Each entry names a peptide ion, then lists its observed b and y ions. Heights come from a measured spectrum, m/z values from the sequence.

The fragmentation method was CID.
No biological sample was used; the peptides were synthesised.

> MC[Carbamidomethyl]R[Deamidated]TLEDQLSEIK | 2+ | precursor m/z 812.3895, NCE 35
-----
	m/z 260.197 | abundance 80 | label y2
	m/z 292.078 | abundance 220 | label b2
	m/z 389.239 | abundance 150 | label y3
	m/z 396.673 | abundance 10 | label b6^2
	m/z 449.164 | abundance 120 | label b3
	m/z 476.271 | abundance 360 | label y4
	m/z 518.215 | abundance 10 | label b8^2
	m/z 550.211 | abundance 120 | label b4
	m/z 588.311 | abundance 30 | label y10^2
	m/z 589.356 | abundance 170 | label y5
	m/z 618.273 | abundance 60 | label b10^2
	m/z 663.295 | abundance 130 | label b5
	m/z 666.854 | abundance 110 | label y11^2
	m/z 682.795 | abundance 10 | label b11^2
	m/z 717.414 | abundance 240 | label y6
	m/z 739.337 | abundance 50 | label b12^2
	m/z 746.869 | abundance 300 | label y12^2
	m/z 792.338 | abundance 260 | label b6
	m/z 832.441 | abundance 609 | label y7
	m/z 907.365 | abundance 120 | label b7
	m/z 961.484 | abundance 959 | label y8
	m/z 1035.423 | abundance 50 | label b8
	m/z 1074.568 | abundance 549 | label y9
	m/z 1148.507 | abundance 230 | label b9
	m/z 1175.615 | abundance 999 | label y10
	m/z 1235.539 | abundance 100 | label b10
	m/z 1332.701 | abundance 250 | label y11
	m/z 1364.582 | abundance 160 | label b11
	m/z 1477.666 | abundance 260 | label b12
	m/z 1492.731 | abundance 10 | label y12
-----

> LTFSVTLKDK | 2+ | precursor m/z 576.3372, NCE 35
-----
	m/z 215.139 | abundance 220 | label b2
	m/z 262.140 | abundance 90 | label y2
	m/z 352.221 | abundance 10 | label y6^2
	m/z 390.235 | abundance 70 | label y3
	m/z 395.737 | abundance 10 | label y7^2
	m/z 445.771 | abundance 10 | label b8^2
	m/z 449.239 | abundance 50 | label b4
	m/z 469.271 | abundance 999 | label y8^2
	m/z 503.319 | abundance 140 | label y4
	m/z 519.795 | abundance 549 | label y9^2
	m/z 548.308 | abundance 70 | label b5
	m/z 604.366 | abundance 500 | label y5
	m/z 649.356 | abundance 20 | label b6
	m/z 703.435 | abundance 270 | label y6
	m/z 762.440 | abundance 20 | label b7
	m/z 790.467 | abundance 559 | label y7
	m/z 890.535 | abundance 30 | label b8
	m/z 937.535 | abundance 819 | label y8
	m/z 1005.562 | abundance 170 | label b9
	m/z 1038.583 | abundance 110 | label y9
-----

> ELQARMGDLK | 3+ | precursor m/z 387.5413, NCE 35
-----
	m/z 260.197 | abundance 120 | label y2
	m/z 282.147 | abundance 40 | label y5^2
	m/z 360.197 | abundance 340 | label y6^2
	m/z 375.224 | abundance 40 | label y3
	m/z 395.716 | abundance 999 | label y7^2
	m/z 432.245 | abundance 160 | label y4
	m/z 442.230 | abundance 50 | label b4
	m/z 451.213 | abundance 140 | label b8^2
	m/z 459.745 | abundance 140 | label y8^2
	m/z 563.286 | abundance 70 | label y5
-----

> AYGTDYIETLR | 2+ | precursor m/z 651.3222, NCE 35
-----
	m/z 235.108 | abundance 160 | label b2
	m/z 288.203 | abundance 70 | label y2
	m/z 292.129 | abundance 70 | label b3
	m/z 389.251 | abundance 230 | label y3
	m/z 393.177 | abundance 110 | label b4
	m/z 397.724 | abundance 10 | label y6^2
	m/z 455.237 | abundance 10 | label y7^2
	m/z 508.204 | abundance 190 | label b5
	m/z 518.293 | abundance 430 | label y4
	m/z 534.272 | abundance 170 | label y9^2
	m/z 615.804 | abundance 200 | label y10^2
	m/z 631.377 | abundance 410 | label y5
	m/z 671.267 | abundance 110 | label b6
	m/z 784.351 | abundance 180 | label b7
	m/z 794.441 | abundance 420 | label y6
	m/z 909.468 | abundance 420 | label y7
	m/z 913.394 | abundance 130 | label b8
	m/z 1010.515 | abundance 170 | label y8
	m/z 1014.441 | abundance 40 | label b9
	m/z 1067.537 | abundance 999 | label y9
	m/z 1127.526 | abundance 50 | label b10
-----

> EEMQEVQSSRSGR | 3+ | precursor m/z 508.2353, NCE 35
-----
	m/z 175.119 | abundance 60 | label y1
	m/z 232.140 | abundance 10 | label y2
	m/z 238.140 | abundance 100 | label y4^2
	m/z 259.092 | abundance 70 | label b2
	m/z 281.656 | abundance 190 | label y5^2
	m/z 319.172 | abundance 60 | label y3
	m/z 325.172 | abundance 559 | label y6^2
	m/z 389.202 | abundance 829 | label y7^2
	m/z 390.133 | abundance 310 | label b3
	m/z 438.736 | abundance 999 | label y8^2
	m/z 475.274 | abundance 80 | label y4
	m/z 503.257 | abundance 819 | label y9^2
	m/z 518.192 | abundance 10 | label b4
	m/z 562.306 | abundance 40 | label y5
	m/z 567.286 | abundance 599 | label y10^2
	m/z 602.767 | abundance 90 | label b10^2
	m/z 632.807 | abundance 290 | label y11^2
	m/z 646.283 | abundance 40 | label b11^2
	m/z 647.234 | abundance 80 | label b5
	m/z 649.338 | abundance 20 | label y6
	m/z 674.794 | abundance 80 | label b12^2
	m/z 697.328 | abundance 50 | label y12^2
	m/z 746.303 | abundance 10 | label b6
-----

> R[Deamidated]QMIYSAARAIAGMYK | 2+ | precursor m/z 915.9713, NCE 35
-----
	m/z 310.176 | abundance 70 | label y2
	m/z 441.217 | abundance 20 | label y3
	m/z 461.726 | abundance 30 | label b8^2
	m/z 498.238 | abundance 180 | label y4
	m/z 530.276 | abundance 80 | label b4
	m/z 539.777 | abundance 30 | label b9^2
	m/z 569.275 | abundance 410 | label y5
	m/z 569.805 | abundance 60 | label y11^2
	m/z 575.295 | abundance 20 | label b10^2
	m/z 631.837 | abundance 30 | label b11^2
	m/z 651.337 | abundance 10 | label y12^2
	m/z 682.359 | abundance 80 | label y6
	m/z 693.339 | abundance 20 | label b5
	m/z 707.879 | abundance 20 | label y13^2
	m/z 753.396 | abundance 170 | label y7
	m/z 773.399 | abundance 270 | label y14^2
	m/z 780.371 | abundance 100 | label b6
	m/z 837.429 | abundance 999 | label y15^2
	m/z 842.919 | abundance 100 | label b15^2
	m/z 851.408 | abundance 160 | label b7
	m/z 922.445 | abundance 60 | label b8
	m/z 980.535 | abundance 20 | label y9
	m/z 1051.572 | abundance 150 | label y10
	m/z 1078.546 | abundance 70 | label b9
	m/z 1138.604 | abundance 150 | label y11
	m/z 1149.583 | abundance 20 | label b10
	m/z 1262.667 | abundance 210 | label b11
	m/z 1301.667 | abundance 400 | label y12
	m/z 1333.704 | abundance 160 | label b12
	m/z 1390.726 | abundance 40 | label b13
	m/z 1414.751 | abundance 70 | label y13
	m/z 1521.766 | abundance 270 | label b14
	m/z 1545.792 | abundance 100 | label y14
	m/z 1684.830 | abundance 130 | label b15
-----

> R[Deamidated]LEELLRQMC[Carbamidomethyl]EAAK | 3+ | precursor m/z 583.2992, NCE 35
-----
	m/z 209.618 | abundance 10 | label y4^2
	m/z 218.150 | abundance 10 | label y2
	m/z 271.176 | abundance 30 | label b2
	m/z 289.187 | abundance 40 | label y3
	m/z 289.634 | abundance 20 | label y5^2
	m/z 355.154 | abundance 30 | label y6^2
	m/z 378.219 | abundance 10 | label b6^2
	m/z 400.219 | abundance 10 | label b3
	m/z 418.230 | abundance 30 | label y4
	m/z 419.183 | abundance 20 | label y7^2
	m/z 456.269 | abundance 20 | label b7^2
	m/z 497.234 | abundance 300 | label y8^2
	m/z 520.298 | abundance 20 | label b8^2
	m/z 553.776 | abundance 340 | label y9^2
	m/z 610.318 | abundance 220 | label y10^2
	m/z 642.346 | abundance 10 | label b5
	m/z 665.834 | abundance 20 | label b10^2
	m/z 674.839 | abundance 460 | label y11^2
	m/z 709.301 | abundance 70 | label y6
	m/z 730.355 | abundance 80 | label b11^2
	m/z 739.361 | abundance 999 | label y12^2
	m/z 765.874 | abundance 20 | label b12^2
	m/z 795.903 | abundance 240 | label y13^2
	m/z 801.392 | abundance 50 | label b13^2
	m/z 837.359 | abundance 180 | label y7
-----

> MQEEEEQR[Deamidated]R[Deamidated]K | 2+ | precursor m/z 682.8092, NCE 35
-----
	m/z 260.106 | abundance 589 | label b2
	m/z 304.198 | abundance 280 | label y2
	m/z 389.149 | abundance 370 | label b3
	m/z 461.283 | abundance 340 | label y3
	m/z 518.192 | abundance 320 | label b4
	m/z 553.260 | abundance 40 | label y8^2
	m/z 589.342 | abundance 370 | label y4
	m/z 609.756 | abundance 70 | label b9^2
	m/z 617.289 | abundance 170 | label y9^2
	m/z 647.234 | abundance 300 | label b5
	m/z 718.384 | abundance 390 | label y5
	m/z 776.277 | abundance 320 | label b6
	m/z 847.427 | abundance 440 | label y6
	m/z 904.335 | abundance 320 | label b7
	m/z 976.469 | abundance 450 | label y7
	m/z 1061.420 | abundance 210 | label b8
	m/z 1105.512 | abundance 999 | label y8
	m/z 1218.505 | abundance 340 | label b9
	m/z 1233.571 | abundance 30 | label y9
-----

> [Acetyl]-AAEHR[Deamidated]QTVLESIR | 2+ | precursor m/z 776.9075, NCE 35
-----
	m/z 288.203 | abundance 50 | label y2
	m/z 314.135 | abundance 20 | label b3
	m/z 375.235 | abundance 210 | label y3
	m/z 451.194 | abundance 270 | label b4
	m/z 504.278 | abundance 240 | label y4
	m/z 525.272 | abundance 20 | label b9^2
	m/z 551.814 | abundance 20 | label y9^2
	m/z 589.794 | abundance 20 | label b10^2
	m/z 608.279 | abundance 40 | label b5
	m/z 617.362 | abundance 370 | label y5
	m/z 620.344 | abundance 400 | label y10^2
	m/z 633.310 | abundance 20 | label b11^2
	m/z 684.865 | abundance 60 | label y11^2
	m/z 689.852 | abundance 20 | label b12^2
	m/z 716.430 | abundance 150 | label y6
	m/z 720.384 | abundance 200 | label y12^2
	m/z 736.337 | abundance 150 | label b6
	m/z 817.478 | abundance 330 | label y7
	m/z 837.385 | abundance 50 | label b7
	m/z 936.453 | abundance 130 | label b8
	m/z 945.536 | abundance 999 | label y8
	m/z 1049.537 | abundance 170 | label b9
	m/z 1102.621 | abundance 330 | label y9
	m/z 1178.580 | abundance 230 | label b10
	m/z 1239.680 | abundance 30 | label y10
	m/z 1265.612 | abundance 50 | label b11
	m/z 1378.696 | abundance 50 | label b12
-----

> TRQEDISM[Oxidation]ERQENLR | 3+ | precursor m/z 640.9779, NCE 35
-----
	m/z 258.156 | abundance 50 | label b2
	m/z 288.203 | abundance 30 | label y2
	m/z 386.215 | abundance 30 | label b3
	m/z 402.246 | abundance 160 | label y3
	m/z 408.228 | abundance 220 | label y6^2
	m/z 472.749 | abundance 60 | label y7^2
	m/z 489.221 | abundance 10 | label b8^2
	m/z 515.257 | abundance 90 | label b4
	m/z 531.289 | abundance 50 | label y4
	m/z 546.267 | abundance 30 | label y8^2
	m/z 553.743 | abundance 20 | label b9^2
	m/z 589.783 | abundance 50 | label y9^2
	m/z 630.284 | abundance 999 | label b5
	m/z 631.793 | abundance 569 | label b10^2
	m/z 646.325 | abundance 50 | label y10^2
	m/z 659.347 | abundance 70 | label y5
	m/z 695.823 | abundance 30 | label b11^2
	m/z 703.838 | abundance 110 | label y11^2
	m/z 743.368 | abundance 80 | label b6
	m/z 760.344 | abundance 180 | label b12^2
	m/z 768.360 | abundance 70 | label y12^2
	m/z 815.448 | abundance 20 | label y6
	m/z 817.365 | abundance 180 | label b13^2
	m/z 830.400 | abundance 40 | label b7
	m/z 832.389 | abundance 190 | label y13^2
	m/z 873.907 | abundance 190 | label b14^2
	m/z 910.439 | abundance 20 | label y14^2
	m/z 1106.478 | abundance 30 | label b9
-----